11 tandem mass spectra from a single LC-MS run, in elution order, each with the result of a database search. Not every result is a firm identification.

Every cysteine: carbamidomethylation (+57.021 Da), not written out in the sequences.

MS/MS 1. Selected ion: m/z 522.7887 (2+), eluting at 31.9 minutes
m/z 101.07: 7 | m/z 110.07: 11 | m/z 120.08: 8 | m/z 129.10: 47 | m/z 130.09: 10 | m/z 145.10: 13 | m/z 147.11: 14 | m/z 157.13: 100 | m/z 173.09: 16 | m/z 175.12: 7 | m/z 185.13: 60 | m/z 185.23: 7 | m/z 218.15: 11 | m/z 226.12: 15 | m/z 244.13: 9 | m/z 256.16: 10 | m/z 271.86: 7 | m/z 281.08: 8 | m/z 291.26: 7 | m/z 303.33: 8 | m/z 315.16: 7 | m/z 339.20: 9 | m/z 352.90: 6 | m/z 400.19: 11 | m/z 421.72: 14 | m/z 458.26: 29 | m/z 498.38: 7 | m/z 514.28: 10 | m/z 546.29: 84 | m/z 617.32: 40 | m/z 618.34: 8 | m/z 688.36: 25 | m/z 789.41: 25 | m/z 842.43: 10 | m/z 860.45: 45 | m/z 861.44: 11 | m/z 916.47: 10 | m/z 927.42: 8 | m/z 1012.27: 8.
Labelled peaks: -
Proposed peptide: none found

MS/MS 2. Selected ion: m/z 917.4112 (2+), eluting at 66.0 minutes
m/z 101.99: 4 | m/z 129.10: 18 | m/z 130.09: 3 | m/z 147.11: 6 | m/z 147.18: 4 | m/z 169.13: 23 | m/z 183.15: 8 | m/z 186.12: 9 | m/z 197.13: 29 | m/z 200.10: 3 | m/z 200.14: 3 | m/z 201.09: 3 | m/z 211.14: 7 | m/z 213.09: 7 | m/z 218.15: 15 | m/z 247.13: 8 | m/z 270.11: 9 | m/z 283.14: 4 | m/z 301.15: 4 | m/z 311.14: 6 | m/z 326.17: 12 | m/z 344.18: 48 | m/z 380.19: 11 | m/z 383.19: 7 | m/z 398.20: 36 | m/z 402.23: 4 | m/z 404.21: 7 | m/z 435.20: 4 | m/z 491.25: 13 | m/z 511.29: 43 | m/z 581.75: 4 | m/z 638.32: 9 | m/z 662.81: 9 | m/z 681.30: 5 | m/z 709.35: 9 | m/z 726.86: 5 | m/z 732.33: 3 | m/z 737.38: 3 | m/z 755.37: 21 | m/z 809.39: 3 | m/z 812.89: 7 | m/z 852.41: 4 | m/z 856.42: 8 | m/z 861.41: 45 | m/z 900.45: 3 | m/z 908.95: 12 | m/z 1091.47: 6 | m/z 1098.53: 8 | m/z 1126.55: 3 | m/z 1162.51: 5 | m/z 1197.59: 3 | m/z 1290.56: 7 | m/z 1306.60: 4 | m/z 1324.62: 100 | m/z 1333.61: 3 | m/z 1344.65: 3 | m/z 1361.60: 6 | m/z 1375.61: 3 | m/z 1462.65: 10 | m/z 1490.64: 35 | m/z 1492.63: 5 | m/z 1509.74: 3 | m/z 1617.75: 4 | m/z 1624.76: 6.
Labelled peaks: -
Proposed peptide: no peptide assigned

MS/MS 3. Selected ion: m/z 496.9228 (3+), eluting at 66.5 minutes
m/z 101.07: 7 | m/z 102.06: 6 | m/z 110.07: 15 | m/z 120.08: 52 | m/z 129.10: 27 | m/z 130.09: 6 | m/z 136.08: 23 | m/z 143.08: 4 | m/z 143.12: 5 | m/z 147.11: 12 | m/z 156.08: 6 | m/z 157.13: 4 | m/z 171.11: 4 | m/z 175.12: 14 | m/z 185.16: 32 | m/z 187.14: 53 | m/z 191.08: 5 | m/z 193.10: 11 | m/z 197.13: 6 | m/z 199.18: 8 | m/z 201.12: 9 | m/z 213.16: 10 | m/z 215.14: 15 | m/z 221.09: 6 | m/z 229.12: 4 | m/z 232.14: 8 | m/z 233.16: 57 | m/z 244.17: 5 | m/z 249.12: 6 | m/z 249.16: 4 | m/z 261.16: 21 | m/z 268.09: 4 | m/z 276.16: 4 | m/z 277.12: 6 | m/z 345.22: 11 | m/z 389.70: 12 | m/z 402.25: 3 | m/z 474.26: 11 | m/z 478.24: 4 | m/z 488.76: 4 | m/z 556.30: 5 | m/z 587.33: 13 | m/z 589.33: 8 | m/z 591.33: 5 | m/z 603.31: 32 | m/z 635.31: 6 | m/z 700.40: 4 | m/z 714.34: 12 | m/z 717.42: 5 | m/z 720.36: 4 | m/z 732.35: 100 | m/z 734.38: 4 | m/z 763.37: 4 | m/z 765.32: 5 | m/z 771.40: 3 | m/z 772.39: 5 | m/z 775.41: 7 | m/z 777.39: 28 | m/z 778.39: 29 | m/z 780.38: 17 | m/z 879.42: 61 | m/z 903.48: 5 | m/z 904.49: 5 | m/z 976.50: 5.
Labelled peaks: -
Proposed peptide: unidentified

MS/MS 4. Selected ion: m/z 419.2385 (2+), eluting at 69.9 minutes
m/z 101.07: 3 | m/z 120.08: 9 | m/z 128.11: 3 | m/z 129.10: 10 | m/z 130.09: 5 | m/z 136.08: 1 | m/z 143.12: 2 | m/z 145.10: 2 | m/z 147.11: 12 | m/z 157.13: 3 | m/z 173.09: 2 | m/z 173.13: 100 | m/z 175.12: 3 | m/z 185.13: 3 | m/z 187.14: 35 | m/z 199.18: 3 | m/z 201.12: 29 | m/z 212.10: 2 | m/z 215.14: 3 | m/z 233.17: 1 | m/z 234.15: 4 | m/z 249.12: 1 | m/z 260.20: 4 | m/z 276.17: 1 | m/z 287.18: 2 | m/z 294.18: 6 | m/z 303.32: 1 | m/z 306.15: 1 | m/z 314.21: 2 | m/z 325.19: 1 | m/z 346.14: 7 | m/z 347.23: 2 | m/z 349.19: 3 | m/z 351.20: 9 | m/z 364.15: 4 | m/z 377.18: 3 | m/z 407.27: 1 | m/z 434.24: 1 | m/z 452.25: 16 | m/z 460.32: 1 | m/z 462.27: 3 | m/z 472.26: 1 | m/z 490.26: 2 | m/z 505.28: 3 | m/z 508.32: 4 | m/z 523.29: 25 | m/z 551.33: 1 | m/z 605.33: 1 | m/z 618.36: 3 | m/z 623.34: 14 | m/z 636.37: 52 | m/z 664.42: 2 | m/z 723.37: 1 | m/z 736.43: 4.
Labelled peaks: y1 = 147.11; y2 = 260.20; y3 = 407.27; y4 = 508.32; y5 = 623.34; y6 = 736.43; b2 = 215.14; y1-H2O = 129.10; y1-NH3 = 130.09; y5-H2O = 605.33; a2 = 187.14; DTF-H2O internal = 346.14; DTF internal = 364.15; Imm-F = 120.08
Proposed peptide: TLDTFIK [fairly confident]
Calculated mass: 836.4644 Da
Share of listed intensity explained: 27%

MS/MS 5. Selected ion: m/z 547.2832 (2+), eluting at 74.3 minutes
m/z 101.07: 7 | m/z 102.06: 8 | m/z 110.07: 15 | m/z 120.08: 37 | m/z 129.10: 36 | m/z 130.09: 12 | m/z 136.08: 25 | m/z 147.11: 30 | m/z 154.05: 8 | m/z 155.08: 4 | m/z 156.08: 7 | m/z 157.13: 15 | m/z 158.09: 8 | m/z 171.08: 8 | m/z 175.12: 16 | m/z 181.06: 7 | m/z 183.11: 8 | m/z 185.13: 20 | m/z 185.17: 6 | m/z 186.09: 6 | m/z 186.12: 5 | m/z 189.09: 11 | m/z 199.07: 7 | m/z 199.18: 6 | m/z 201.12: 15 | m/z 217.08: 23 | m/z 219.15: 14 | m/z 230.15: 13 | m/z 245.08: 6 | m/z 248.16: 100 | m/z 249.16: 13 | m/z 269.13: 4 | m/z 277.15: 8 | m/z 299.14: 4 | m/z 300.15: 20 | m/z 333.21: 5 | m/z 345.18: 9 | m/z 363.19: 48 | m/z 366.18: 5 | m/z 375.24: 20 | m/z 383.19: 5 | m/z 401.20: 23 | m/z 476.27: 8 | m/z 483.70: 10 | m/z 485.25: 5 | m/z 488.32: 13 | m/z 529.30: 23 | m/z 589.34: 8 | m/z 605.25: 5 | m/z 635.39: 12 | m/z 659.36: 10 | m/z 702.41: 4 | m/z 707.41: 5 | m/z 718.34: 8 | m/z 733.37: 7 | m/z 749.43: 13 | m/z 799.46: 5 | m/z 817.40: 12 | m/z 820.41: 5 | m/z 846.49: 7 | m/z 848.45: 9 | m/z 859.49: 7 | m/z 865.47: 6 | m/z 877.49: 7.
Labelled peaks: y1 = 175.12; y3 = 375.24; y4 = 488.32; y5 = 635.39; y6 = 749.43; y8 = 877.49; b2 = 217.08; y1-NH3 = 158.09; b2-H2O = 199.07; a1 = 102.06; a2 = 189.09; Imm-F = 120.08
Proposed peptide: ESGANFISIR [fairly confident]
Calculated mass: 1092.5564 Da
Share of listed intensity explained: 21%

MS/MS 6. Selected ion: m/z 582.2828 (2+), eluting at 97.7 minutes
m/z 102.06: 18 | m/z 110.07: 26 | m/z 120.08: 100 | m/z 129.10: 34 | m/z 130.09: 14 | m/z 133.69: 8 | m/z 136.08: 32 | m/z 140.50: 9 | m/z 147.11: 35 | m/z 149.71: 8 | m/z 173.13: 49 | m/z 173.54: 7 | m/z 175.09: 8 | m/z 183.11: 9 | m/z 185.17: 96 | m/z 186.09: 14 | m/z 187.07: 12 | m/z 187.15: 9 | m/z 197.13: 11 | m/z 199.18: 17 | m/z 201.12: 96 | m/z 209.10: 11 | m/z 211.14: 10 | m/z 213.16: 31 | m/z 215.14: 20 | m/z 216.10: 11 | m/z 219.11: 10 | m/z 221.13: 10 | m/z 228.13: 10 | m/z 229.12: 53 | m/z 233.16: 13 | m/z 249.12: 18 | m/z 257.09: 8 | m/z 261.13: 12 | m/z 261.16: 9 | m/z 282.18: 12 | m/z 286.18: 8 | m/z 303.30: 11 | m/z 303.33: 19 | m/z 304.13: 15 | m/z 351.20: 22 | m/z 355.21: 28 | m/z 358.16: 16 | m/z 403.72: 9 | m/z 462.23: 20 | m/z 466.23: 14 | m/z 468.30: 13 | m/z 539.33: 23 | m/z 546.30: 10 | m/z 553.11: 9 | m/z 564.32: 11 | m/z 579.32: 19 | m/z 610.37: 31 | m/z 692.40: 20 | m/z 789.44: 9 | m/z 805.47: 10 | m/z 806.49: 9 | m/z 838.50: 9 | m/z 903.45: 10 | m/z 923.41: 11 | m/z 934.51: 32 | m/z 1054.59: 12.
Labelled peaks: -
Proposed peptide: not identified

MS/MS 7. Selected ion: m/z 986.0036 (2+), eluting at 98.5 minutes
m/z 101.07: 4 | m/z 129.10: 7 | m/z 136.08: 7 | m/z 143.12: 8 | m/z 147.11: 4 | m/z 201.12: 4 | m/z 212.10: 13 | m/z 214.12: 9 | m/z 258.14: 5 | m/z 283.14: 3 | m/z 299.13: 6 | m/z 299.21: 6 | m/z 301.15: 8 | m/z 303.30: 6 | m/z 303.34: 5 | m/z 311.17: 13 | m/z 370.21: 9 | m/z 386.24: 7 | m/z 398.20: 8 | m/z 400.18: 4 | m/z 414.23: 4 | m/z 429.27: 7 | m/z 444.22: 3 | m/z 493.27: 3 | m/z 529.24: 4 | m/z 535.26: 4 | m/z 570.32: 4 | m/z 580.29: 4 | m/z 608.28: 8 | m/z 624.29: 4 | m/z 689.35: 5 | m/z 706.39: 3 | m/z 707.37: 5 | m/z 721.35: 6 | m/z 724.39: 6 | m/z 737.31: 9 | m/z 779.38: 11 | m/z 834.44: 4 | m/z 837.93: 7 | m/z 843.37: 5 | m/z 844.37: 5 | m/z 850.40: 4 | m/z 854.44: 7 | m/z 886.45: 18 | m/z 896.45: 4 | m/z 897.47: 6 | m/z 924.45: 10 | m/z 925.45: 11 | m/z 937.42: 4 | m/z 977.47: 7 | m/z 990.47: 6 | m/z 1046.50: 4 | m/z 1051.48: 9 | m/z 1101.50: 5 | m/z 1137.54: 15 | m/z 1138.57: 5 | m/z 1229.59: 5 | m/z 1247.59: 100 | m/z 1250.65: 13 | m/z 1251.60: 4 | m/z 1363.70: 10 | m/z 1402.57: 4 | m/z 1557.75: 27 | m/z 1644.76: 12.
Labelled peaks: y1 = 147.11; y4 = 535.26; y6 = 737.31; y7 = 850.40; y8 = 937.42; y9 = 1051.48; y11 = 1247.59; y11 2+ = 624.29; y14 = 1557.75; y14 2+ = 779.38; y15 = 1644.76; b3 = 214.12; b5 = 414.23; b8 = 724.39; y11-H2O = 1229.59; b6-H2O = 493.27; b8-H2O = 706.39; b8-NH3 = 707.37; a2 = 129.10; a5 = 386.24; precursor-NH3 2+ = 977.47; IS internal = 201.12; PN internal = 212.10; GIS internal = 258.14; VNS-H2O internal = 283.14; SPN internal = 299.13; VNS internal = 301.15; PNV internal = 311.17; SPNV internal = 398.20
Proposed peptide: GVGISPNVPVNSISDLCDK [fairly confident]
Calculated mass: 1969.9779 Da
Share of listed intensity explained: 57%

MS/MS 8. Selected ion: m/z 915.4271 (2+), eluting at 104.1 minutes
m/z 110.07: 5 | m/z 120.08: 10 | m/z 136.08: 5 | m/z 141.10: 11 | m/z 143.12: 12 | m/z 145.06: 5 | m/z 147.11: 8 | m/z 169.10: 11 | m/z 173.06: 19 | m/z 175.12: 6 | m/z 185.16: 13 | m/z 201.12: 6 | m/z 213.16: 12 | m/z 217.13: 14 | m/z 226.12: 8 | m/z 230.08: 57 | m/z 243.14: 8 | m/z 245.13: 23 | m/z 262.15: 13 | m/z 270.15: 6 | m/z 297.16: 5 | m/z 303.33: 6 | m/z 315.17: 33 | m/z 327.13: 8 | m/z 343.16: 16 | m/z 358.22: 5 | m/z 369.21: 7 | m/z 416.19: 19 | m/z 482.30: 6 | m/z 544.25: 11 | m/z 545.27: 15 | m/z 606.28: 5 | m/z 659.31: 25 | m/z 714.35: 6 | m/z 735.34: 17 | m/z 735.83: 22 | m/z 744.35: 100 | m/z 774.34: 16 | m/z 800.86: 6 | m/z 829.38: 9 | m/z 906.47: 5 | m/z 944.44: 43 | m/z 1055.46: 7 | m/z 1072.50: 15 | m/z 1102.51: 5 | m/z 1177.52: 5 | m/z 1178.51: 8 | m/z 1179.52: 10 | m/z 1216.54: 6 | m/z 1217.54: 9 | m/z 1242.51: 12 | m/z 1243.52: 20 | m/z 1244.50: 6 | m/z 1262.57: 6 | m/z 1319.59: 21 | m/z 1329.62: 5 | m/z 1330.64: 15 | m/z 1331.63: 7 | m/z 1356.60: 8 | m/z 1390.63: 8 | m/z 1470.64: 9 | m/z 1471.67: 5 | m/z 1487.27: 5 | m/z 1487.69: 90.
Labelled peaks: -
Proposed peptide: not identified

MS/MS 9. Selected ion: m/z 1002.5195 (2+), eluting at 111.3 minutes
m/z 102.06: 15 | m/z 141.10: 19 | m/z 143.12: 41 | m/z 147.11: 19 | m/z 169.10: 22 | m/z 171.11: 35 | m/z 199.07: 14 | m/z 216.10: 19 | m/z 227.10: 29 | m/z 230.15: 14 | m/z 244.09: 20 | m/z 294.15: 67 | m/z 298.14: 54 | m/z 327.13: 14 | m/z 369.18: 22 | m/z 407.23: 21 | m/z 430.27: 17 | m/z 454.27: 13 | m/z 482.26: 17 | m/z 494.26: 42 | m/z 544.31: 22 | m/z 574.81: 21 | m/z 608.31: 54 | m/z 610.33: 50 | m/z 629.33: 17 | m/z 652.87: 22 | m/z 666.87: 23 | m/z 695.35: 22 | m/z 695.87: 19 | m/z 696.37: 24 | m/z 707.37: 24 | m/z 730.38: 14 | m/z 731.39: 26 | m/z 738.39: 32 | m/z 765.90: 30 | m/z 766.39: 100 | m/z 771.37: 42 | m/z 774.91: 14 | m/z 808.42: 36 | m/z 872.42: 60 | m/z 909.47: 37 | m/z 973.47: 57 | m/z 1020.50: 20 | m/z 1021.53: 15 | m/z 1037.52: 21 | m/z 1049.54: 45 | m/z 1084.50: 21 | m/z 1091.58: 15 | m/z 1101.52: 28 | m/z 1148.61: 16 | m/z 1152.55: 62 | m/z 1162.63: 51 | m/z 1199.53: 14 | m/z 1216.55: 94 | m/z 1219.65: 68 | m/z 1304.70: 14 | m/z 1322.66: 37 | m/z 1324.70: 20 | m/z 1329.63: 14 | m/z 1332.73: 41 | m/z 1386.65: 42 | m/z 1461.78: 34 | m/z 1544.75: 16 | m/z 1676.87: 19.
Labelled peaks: y1 = 147.11; y12 = 1324.70
Proposed peptide: TLSASGYTSTTNFLNLVSK [tentative]

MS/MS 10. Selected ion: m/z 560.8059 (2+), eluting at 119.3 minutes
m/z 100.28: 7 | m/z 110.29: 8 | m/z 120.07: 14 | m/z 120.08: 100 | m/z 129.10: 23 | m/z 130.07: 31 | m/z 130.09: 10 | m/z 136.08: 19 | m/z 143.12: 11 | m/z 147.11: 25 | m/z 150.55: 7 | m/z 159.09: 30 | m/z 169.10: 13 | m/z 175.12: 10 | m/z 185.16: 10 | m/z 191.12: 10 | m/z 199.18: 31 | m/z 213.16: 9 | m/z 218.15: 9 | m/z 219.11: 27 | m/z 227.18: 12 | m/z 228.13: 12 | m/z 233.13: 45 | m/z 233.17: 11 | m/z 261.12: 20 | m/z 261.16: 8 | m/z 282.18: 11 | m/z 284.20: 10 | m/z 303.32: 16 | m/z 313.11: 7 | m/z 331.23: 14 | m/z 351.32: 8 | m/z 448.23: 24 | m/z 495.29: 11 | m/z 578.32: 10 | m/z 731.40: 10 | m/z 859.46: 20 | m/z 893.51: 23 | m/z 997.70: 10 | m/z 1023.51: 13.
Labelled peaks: -
Proposed peptide: unassigned

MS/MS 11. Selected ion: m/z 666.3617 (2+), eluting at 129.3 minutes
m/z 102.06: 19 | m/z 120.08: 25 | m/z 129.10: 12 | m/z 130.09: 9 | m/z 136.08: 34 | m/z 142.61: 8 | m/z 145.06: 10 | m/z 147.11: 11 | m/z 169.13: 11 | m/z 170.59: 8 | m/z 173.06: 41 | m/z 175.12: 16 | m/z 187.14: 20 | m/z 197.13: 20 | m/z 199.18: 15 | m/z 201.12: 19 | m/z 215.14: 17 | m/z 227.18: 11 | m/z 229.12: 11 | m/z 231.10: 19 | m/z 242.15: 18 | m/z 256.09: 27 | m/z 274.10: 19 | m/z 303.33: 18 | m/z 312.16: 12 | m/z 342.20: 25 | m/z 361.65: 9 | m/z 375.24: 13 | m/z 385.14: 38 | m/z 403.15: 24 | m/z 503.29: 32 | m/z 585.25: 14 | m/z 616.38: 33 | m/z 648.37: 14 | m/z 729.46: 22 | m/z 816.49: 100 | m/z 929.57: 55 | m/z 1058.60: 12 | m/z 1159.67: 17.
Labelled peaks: -
Proposed peptide: unidentified

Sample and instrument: The proteins had been digested by trypsin. The spectra were recorded with HCD fragmentation.